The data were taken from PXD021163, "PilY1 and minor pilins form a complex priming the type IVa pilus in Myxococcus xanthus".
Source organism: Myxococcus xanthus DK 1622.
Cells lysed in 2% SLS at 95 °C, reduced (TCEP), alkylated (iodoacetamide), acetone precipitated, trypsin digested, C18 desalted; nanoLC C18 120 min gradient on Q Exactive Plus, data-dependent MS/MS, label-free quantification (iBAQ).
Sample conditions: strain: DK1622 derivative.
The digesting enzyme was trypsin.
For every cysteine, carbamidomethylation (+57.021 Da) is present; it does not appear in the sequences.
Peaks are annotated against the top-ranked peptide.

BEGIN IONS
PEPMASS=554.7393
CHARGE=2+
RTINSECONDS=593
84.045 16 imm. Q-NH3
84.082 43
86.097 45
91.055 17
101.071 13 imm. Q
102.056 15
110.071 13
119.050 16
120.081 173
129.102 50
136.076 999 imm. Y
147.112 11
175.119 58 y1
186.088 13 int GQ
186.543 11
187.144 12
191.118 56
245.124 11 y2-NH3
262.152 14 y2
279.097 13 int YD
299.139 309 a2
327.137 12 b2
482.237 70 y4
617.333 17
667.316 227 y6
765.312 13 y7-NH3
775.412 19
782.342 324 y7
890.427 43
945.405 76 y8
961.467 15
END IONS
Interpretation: YYDGQGYSR
Reliability: confident
PTMs: none
Chemical formula: C49H65N13O17
Theoretical neutral mass: 1107.4621 Da
Precursor error: +1.7 ppm
Protein's organism: Myxococcus xanthus
Likely interfering peptide: FADGTTNVQR [z=2] - y5 617.333, y7 775.412, y8 890.427, y9 961.467